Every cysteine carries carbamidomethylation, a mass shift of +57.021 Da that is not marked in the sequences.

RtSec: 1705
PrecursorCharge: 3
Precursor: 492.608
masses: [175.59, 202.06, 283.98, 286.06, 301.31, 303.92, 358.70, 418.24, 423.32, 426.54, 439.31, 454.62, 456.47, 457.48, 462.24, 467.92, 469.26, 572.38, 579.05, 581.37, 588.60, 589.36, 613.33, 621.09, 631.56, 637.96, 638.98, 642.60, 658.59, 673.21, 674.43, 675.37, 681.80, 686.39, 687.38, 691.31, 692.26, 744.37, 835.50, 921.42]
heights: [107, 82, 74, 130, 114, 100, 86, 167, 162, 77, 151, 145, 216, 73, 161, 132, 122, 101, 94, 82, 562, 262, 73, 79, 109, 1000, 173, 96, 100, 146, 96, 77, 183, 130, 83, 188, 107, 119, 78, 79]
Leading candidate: NSVIKVPMMNSKK
How sure: 99%
PTMs: none; Molecular formula: C63H114N18O18S2; Calculated mass: 1474.8000 Da; Bonds covered: 5 of 12; From protein: Plasma protease C1 inhibitor (SERPING1, P05155); Organism: Homo sapiens; Neutral mass: 1474.802 Da
Ion assignments:
mz,ion
202.06,b2
283.98,b3-NH3
301.31,b3
418.24,y7²⁺
426.54,b8-H2O²⁺
467.92,y8²⁺
588.60,y10²⁺
637.96,y11²⁺
681.80,y12²⁺
835.50,y7

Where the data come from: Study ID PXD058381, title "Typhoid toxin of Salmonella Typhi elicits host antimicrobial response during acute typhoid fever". Source species: Homo sapiens. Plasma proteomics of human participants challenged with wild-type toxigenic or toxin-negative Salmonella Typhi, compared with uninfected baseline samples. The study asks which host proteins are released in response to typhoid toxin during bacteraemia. Sample details: material: blood plasma, immunodepleted of 14 abundant proteins. Digestion protease: trypsin. Instrument = LTQ Orbitrap Elite; fragmentation = CID. Fragment tolerance: 0.5 m/z.